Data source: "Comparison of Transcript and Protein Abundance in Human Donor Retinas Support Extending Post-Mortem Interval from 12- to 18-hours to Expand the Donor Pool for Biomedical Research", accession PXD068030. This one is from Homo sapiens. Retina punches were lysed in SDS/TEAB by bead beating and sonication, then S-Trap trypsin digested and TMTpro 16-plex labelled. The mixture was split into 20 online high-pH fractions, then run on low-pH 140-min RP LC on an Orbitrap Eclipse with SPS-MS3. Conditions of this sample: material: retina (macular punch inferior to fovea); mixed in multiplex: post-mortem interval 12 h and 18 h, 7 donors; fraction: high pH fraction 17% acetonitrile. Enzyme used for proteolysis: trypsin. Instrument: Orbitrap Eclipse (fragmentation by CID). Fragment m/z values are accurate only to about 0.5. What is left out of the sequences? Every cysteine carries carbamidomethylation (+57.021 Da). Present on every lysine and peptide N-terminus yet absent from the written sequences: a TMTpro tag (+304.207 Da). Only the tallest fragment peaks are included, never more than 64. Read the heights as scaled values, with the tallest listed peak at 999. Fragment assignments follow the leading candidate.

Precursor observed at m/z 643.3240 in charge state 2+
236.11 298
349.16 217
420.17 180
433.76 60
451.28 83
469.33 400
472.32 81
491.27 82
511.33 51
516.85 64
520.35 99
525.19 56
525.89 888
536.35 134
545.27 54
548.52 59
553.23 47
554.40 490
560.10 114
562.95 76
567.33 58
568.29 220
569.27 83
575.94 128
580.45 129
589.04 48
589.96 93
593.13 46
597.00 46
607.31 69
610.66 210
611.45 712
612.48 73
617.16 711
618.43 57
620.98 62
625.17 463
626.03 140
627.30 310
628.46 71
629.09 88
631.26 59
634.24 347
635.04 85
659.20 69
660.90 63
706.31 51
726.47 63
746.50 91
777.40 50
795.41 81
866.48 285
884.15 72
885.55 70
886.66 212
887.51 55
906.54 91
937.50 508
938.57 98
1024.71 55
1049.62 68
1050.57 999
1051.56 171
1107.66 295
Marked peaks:
* 236.11 = y2 +GC
* 349.16 = y3 +L
* 420.17 = y4 +A
* 491.27 = y5 +A
* 706.31 = y8 +GGT
* 580.45 = b3 +STS
* 795.41 = b6 +GGT
* 866.48 = b7 +A
* 937.50 = b8 +A
* 1050.57 = b9 +L
* 1107.66 = b10 +G
* 631.26 = y7-18
* 777.40 = b6-18
* 634.24 = parent-18(2+)
* 938.57 = b8+i
* 1051.56 = b9+i
Rank 1: STSGGTAALGC (99%)
Mods: only the fixed ones
Molecular formula: C45[13C]7H89N13[15N]2O20S
Error: +2.3 ppm
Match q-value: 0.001
Neutral mass: 1284.633 Da
Order not fixed by the main ion series: S1-S3, G4-T6